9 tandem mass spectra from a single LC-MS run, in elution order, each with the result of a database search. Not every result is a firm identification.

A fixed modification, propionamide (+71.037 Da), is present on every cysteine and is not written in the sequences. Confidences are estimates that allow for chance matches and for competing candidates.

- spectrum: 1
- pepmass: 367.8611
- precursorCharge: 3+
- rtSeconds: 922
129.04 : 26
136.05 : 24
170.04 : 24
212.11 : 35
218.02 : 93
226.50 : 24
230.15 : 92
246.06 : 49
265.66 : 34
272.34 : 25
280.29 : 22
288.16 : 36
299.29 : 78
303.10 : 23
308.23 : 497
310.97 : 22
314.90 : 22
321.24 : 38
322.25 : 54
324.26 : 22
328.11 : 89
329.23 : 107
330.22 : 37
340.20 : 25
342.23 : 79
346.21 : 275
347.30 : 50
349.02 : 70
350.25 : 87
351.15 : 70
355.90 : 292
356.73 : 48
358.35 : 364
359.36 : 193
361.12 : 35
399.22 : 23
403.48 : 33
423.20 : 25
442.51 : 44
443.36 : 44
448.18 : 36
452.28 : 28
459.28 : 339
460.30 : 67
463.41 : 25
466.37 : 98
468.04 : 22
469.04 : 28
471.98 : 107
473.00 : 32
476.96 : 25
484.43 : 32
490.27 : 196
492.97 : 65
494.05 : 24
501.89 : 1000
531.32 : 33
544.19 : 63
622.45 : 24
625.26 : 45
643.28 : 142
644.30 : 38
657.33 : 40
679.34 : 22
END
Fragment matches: 218.02 y2 | 346.21 y3 | 459.28 y4 | 230.15 y4++ | 622.45 y5 | 679.34 y6 | 340.20 y6++ | 466.37 y8++ | 501.89 y9++ | 308.23 b3 | 423.20 b4 | 643.28 b6 | 328.11 y3-H2O | 329.23 y3-NH3 | 136.05 imm(Y) | 460.30 y4 iso1 | 644.30 b6 iso1
ID: VAHN[+0.9840]GYLQAK, 98%
Modifications: deamidation on N4 | Elemental formula: C49H76N14O15 | Precursor mass error: +0.0 ppm | Bonds covered: 8 of 9 | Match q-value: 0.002

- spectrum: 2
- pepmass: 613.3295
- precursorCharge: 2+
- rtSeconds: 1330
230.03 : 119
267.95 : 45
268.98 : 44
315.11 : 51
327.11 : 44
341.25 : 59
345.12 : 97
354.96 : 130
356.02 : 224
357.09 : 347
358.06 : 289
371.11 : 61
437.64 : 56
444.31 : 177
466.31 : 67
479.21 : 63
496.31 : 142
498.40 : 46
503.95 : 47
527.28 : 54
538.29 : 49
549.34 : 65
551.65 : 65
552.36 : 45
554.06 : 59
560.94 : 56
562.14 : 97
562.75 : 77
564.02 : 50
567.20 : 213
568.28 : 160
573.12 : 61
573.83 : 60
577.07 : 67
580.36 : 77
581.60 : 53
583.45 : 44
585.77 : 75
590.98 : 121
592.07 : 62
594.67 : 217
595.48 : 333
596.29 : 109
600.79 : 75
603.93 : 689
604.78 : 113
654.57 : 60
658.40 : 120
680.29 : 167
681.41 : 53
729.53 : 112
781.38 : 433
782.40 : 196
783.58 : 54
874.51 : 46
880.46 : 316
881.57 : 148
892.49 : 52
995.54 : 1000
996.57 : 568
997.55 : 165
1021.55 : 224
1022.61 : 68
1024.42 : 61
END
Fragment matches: 496.31 y4 | 567.20 y5 | 680.29 y6 | 781.38 y7 | 880.46 y8 | 995.54 y9 | 498.40 y9++ | 230.03 b2 | 345.12 b3 | 444.31 b4 | 658.40 b6 | 729.53 b7 | 892.49 b8 | 1021.55 b9 | 315.11 y3-H2O | 479.21 y4-NH3 | 549.34 y5-H2O | 327.11 b3-H2O | 527.28 b5-H2O | 874.51 b8-H2O | 603.93 precursor-H2O++ | 681.41 y6 iso1 | 782.40 y7 iso1 | 881.57 y8 iso1 | 996.57 y9 iso1 | 1022.61 b9 iso1
ID: TKDVTLAYEGK via the M+1 peak, 99%
Modifications: none | Elemental formula: C54H89N13O19 | Bonds covered: 8 of 10 | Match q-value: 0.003

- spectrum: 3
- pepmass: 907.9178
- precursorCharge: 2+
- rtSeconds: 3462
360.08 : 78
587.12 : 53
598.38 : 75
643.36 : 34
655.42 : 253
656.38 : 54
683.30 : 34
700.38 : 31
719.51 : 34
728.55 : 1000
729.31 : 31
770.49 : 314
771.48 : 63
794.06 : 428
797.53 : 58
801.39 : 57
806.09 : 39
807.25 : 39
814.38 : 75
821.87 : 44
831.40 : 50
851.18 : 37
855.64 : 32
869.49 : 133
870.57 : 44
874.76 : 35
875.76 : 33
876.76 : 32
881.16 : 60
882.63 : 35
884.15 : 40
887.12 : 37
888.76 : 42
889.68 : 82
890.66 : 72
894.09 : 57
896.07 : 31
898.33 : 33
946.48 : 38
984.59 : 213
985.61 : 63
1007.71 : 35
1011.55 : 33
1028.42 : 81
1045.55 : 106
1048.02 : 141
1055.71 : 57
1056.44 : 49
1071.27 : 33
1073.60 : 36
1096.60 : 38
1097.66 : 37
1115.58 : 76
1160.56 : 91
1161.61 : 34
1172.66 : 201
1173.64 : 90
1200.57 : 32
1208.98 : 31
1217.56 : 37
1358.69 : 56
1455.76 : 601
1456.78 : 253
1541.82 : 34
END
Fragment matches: 598.38 y6 | 655.42 y7 | 770.49 y8 | 869.49 y9 | 984.59 y10 | 1115.58 y11 | 1172.66 y12 | 1358.69 y13 | 1455.76 y14 | 728.55 y14++ | 794.06 y15++ | 360.08 b3 | 643.36 b5 | 700.38 b6 | 831.40 b7 | 946.48 b8 | 1045.55 b9 | 1160.56 b10 | 1217.56 b11 | 1541.82 b15 | 683.30 b6-NH3 | 814.38 b7-NH3 | 1028.42 b9-NH3 | 1200.57 b11-NH3 | 656.38 y7 iso1 | 771.48 y8 iso1 | 870.57 y9 iso1 | 985.61 y10 iso1 | 1161.61 b10 iso1 | 1173.64 y12 iso1 | 1456.78 y14 iso1
ID: NNMPWGMDVN[+0.9840]GPGAVVR, 99%
Modifications: deamidation on N10 | Elemental formula: C77H119N23O24S2 | Precursor mass error: -1.6 ppm | Bonds covered: 11 of 16 | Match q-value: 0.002

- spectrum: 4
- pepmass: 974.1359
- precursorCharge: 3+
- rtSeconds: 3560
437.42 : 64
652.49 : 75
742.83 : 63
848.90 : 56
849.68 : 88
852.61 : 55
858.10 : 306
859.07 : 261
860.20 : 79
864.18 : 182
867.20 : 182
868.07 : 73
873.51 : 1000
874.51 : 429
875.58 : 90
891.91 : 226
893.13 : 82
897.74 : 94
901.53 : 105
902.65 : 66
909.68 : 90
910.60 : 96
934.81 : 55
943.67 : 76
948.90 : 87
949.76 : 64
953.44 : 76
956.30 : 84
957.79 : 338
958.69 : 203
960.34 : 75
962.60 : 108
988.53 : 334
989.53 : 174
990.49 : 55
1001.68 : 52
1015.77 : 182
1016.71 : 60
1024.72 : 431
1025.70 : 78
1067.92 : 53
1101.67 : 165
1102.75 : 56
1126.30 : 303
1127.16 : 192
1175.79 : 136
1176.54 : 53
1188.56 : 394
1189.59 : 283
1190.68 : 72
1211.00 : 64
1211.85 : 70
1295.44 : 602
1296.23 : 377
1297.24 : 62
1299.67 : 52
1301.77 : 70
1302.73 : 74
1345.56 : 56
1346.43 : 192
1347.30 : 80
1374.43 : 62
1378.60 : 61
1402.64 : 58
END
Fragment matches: 873.51 y9 | 437.42 y9++ | 988.53 y10 | 1101.67 y11 | 1301.77 y13 | 1402.64 y14 | 1126.30 y21++ | 1175.79 y22++ | 864.18 y25+++ | 897.74 y26+++ | 1302.73 b12 | 910.60 b17++ | 1024.72 b19++ | 901.53 b17-H2O++ | 1015.77 b19-H2O++ | 867.20 y17++ or b16++ | 1188.56 b11 or y12 | 1295.44 y25++ or b25++ | 874.51 y9 iso1 | 989.53 y10 iso1 | 1102.75 y11 iso1
ID: TETPAAVSYHMNN[+0.9840]TTISLDPSSSIAGVR, 60% or TETPAAVSYHMN[+0.9840]NTTISLDPSSSIAGVR, 15%
The site of the modification is ambiguous.

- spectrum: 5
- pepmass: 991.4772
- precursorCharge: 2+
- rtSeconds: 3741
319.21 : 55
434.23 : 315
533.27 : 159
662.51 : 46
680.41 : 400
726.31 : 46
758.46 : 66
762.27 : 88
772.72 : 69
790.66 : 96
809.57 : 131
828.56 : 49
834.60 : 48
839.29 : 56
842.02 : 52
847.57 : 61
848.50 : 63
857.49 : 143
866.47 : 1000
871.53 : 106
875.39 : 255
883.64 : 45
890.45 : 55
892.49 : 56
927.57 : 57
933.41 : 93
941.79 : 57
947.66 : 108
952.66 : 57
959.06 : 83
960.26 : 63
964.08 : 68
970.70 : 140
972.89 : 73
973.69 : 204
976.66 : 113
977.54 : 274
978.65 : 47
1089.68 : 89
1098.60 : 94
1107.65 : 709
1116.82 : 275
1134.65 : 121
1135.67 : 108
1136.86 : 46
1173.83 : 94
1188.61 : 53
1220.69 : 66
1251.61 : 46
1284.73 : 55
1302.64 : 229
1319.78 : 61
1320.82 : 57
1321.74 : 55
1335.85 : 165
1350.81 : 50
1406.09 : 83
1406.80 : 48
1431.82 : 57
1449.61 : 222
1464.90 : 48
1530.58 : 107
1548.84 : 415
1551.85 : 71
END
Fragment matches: 319.21 y3 | 434.23 y4 | 533.27 y5 | 680.41 y6 | 809.57 y7 | 866.47 y8 | 1107.65 y10 | 1220.69 y11 | 1335.85 y12 | 1464.90 y13 | 1551.85 y14 | 842.02 y15++ | 892.49 y16++ | 762.27 b7 | 875.39 b8 | 1116.82 b10 | 1173.83 b11 | 1302.64 b12 | 1449.61 b13 | 1548.84 b14 | 662.51 y6-H2O | 848.50 y8-H2O | 976.66 y9-H2O | 977.54 y9-NH3 | 1089.68 y10-H2O | 857.49 b8-H2O | 970.70 b9-H2O | 1098.60 b10-H2O | 1284.73 b12-H2O | 1431.82 b13-H2O | 847.57 a8 | 978.65 y9-NH3 iso1
ID: VVTMSEDILQGEFVN[+0.9840]GSR, 95%
Modifications: deamidation on N15 | Elemental formula: C84H136N22O31S | Precursor mass error: -3.2 ppm | Bonds covered: 13 of 17 | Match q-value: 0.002

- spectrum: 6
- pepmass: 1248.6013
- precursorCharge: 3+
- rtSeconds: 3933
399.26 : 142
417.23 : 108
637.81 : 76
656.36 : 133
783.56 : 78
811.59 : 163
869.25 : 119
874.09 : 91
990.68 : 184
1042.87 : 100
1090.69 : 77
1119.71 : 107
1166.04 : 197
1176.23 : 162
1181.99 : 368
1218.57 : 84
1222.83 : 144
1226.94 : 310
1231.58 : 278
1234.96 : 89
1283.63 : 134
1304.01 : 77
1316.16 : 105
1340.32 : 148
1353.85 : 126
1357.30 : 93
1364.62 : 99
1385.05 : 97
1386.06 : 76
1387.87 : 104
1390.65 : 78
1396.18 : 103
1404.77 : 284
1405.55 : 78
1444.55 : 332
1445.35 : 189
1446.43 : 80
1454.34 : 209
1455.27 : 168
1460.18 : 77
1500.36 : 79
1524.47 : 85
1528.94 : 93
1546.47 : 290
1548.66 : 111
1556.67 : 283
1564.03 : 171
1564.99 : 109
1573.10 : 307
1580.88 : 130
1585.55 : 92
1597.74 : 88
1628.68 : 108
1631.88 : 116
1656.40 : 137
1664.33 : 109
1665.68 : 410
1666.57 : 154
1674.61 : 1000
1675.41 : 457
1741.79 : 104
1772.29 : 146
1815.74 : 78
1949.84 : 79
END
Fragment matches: 990.68 y20++ | 811.59 y24+++ | 1460.18 y28++ | 1573.10 y30++ | 656.36 b11++ | 1664.33 b31++ | 399.26 y4-NH3
ID: GM[+15.9949]FDMPESWDVEHVSLADEADLVLVAPATANVIGK via the M+1 peak, 25% or GMFDM[+15.9949]PESWDVEHVSLADEADLVLVAPATANVIGK via the M+1 peak, 25%
The site of the modification is ambiguous.

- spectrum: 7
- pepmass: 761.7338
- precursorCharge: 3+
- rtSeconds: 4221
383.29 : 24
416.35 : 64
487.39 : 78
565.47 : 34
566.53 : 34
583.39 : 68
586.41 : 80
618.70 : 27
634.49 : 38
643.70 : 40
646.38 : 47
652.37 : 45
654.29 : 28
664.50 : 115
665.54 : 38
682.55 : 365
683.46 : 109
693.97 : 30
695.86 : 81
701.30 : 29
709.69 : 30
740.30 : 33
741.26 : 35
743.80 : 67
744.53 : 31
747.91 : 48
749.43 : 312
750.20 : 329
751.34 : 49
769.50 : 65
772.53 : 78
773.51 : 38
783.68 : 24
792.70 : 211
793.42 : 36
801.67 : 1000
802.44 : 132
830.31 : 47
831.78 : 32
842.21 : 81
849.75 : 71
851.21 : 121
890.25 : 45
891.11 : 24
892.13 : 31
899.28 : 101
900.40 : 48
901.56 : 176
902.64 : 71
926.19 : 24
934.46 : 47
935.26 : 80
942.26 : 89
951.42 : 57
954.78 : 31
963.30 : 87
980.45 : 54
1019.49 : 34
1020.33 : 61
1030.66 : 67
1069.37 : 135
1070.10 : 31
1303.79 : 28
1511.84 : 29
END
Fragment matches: 416.35 y4 | 487.39 y5 | 586.41 y6 | 772.53 y7 | 901.56 y8 | 1030.66 y9 | 1303.79 y12 | 652.37 y12++ | 801.67 y15++ | 851.21 y16++ | 383.29 b4 | 583.39 b6 | 682.55 b7 | 769.50 b8 | 980.45 b10 | 1511.84 b15 | 899.28 b17++ | 934.46 b18++ | 963.30 b19++ | 1069.37 b21++ | 792.70 y15-H2O++ | 842.21 y16-H2O++ | 942.26 y18-H2O++ | 565.47 b6-H2O | 664.50 b7-H2O | 665.54 b7-H2O iso1 | 683.46 b7 iso1 | 773.51 y7 iso1 | 902.64 y8 iso1
ID: APTITVVSPNN[+0.9840]GTEEWVAGLVK, 95%
Modifications: deamidation on N11 | Elemental formula: C102H163N25O34 | Precursor mass error: +0.1 ppm | Bonds covered: 13 of 21 | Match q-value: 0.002

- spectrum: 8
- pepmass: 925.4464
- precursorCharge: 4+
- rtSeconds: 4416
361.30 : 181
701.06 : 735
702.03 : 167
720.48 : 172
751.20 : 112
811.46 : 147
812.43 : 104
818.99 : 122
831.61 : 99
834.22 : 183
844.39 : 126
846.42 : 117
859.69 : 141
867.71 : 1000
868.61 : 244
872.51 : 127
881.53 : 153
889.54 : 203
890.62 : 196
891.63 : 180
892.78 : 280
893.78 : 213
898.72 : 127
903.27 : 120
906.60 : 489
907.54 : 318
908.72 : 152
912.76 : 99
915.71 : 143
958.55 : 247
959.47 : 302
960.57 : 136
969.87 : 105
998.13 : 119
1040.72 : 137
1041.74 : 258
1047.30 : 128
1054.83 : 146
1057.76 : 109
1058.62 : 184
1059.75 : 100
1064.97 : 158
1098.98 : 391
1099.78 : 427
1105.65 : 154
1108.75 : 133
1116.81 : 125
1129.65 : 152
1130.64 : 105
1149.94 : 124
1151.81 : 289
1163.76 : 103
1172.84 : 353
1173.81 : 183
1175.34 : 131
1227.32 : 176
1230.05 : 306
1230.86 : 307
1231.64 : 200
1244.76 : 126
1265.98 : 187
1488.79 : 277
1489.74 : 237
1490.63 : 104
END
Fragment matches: 834.22 y7 | 1244.76 y11 | 1041.74 y19++ | 1098.98 y20++ | 1172.84 y21++ | 1230.05 y22++ | 1265.98 y23++ | 844.39 y23+++ | 906.60 b8 | 751.20 b13++ | 958.55 b17++ | 1227.32 b22++ | 1129.65 y10-H2O | 907.54 b8 iso1 | 1130.64 y10-H2O iso1
ID: IHPLVCTAFNADFDGDQMAVHVPLSLEAQMEAR via the M+2 peak, 98%
Modifications: only the fixed ones | Elemental formula: C161H250N44O50S3 | Bonds covered: 9 of 32

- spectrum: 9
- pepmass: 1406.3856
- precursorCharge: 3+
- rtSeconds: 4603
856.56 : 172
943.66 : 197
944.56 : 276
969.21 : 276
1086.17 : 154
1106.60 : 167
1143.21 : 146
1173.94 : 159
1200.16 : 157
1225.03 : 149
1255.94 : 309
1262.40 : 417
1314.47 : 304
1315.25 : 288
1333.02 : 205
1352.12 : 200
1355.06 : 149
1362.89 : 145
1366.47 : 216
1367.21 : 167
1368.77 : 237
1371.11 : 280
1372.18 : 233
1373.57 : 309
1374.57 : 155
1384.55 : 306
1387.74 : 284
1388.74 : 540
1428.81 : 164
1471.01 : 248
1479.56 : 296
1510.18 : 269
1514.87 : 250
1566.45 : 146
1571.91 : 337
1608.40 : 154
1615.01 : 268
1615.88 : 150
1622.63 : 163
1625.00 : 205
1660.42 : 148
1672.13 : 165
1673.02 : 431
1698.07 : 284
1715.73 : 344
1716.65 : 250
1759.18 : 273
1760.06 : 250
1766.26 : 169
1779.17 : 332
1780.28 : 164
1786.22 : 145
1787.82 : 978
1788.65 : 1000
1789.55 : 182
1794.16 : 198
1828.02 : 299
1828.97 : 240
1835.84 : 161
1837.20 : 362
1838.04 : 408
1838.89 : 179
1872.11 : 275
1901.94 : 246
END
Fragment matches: 856.56 y8 | 943.66 y9 | 1106.60 y10 | 1086.17 y19++ | 1200.16 y21++ | 1314.47 y23++ | 1371.11 y24++ | 1615.01 y29++ | 1672.13 y30++ | 1715.73 y31++ | 1759.18 y32++ | 1787.82 y33++ | 1837.20 y34++ | 1835.84 b33++
ID: NWNQVGSSNSNATDIDLDLAYVTLKEFLYSPLTLTVGR via the M+2 peak, 80% or NWNQVGSSNSN[+0.9840]ATDIDLDLAYVTLKEFLYSPLTLTVGR via the M+1 peak, 5%
A deamidated peptide is hard to tell from a heavier isotope of the unmodified one.

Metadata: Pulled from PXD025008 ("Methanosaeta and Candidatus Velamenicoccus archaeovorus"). Metaproteomics of a methanogenic limonene-degrading enrichment culture containing Methanosaeta and the Omnitrophica (OP3) epibiont Candidatus Velamenicoccus archaeovorus, to study its predatory metabolism. Two replicate cultures were split by differential centrifugation into three cell fractions (10kS cells, 100S aggregates, 100S cells), each separated by SDS-PAGE into 10 gel slices. Proteolysis: trypsin. The spectra come from LTQ Orbitrap Velos, and fragmentation was by CID. Fragment m/z values are accurate only to about 0.5.